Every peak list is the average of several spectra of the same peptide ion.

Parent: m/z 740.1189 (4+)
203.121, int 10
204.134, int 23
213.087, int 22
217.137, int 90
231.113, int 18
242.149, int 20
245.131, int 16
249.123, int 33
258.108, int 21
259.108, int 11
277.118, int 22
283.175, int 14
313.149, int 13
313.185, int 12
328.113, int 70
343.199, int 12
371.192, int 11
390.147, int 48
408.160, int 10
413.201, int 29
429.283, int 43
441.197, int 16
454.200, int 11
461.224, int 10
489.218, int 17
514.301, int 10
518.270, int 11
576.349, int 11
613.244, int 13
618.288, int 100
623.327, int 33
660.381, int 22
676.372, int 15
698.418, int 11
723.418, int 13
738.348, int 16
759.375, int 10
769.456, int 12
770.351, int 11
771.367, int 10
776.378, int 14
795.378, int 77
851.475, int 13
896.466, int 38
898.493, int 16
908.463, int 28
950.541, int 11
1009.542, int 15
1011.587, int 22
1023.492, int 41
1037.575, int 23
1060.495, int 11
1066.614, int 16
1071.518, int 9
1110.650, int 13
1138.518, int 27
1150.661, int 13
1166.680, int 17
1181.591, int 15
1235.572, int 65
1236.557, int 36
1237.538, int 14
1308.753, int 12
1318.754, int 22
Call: EFMVVGKDNGLSDSC(cam)PALSVQFFPGKK
How sure: 0.90
Alternatives: none found
Formula: C132H205N33O40S2
Intensity explained: 21%
Peak assignments:
203.121, int 10 ?
204.134, int 23 ?
213.087, int 22 ?
217.137, int 90 ?
231.113, int 18 ?
242.149, int 20 ?
245.131, int 16 ?
249.123, int 33 a2
258.108, int 21 ?
259.108, int 11 b2-H2O
277.118, int 22 b2
283.175, int 14 int(PGK)
313.149, int 13 ?
313.185, int 12 ?
328.113, int 70 ?
343.199, int 12 ?
371.192, int 11 ?
390.147, int 48 b3-H2O
408.160, int 10 b3
413.201, int 29 ?
429.283, int 43 y4
441.197, int 16 ?
454.200, int 11 ?
461.224, int 10 ?
489.218, int 17 b4-H2O
514.301, int 10 ?
518.270, int 11 ?
576.349, int 11 y5
613.244, int 13 ?
618.288, int 100 ?
623.327, int 33 ?
660.381, int 22 ?
676.372, int 15 ?
698.418, int 11 ?
723.418, int 13 y6
738.348, int 16 ?
759.375, int 10 ?
769.456, int 12 ?
770.351, int 11 ?
771.367, int 10 ?
776.378, int 14 ?
795.378, int 77 ?
851.475, int 13 y7
896.466, int 38 ?
898.493, int 16 ?
908.463, int 28 ?
950.541, int 11 y8
1009.542, int 15 ?
1011.587, int 22 ?
1023.492, int 41 ?
1037.575, int 23 y9
1060.495, int 11 ?
1066.614, int 16 ?
1071.518, int 9 ?
1110.650, int 13 ?
1138.518, int 27 ?
1150.661, int 13 y10
1166.680, int 17 ?
1181.591, int 15 ?
1235.572, int 65 ?
1236.557, int 36 ?
1237.538, int 14 ?
1308.753, int 12 ?
1318.754, int 22 y12

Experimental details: Sample species: Escherichia coli. MS2 fragmentation method: HCD.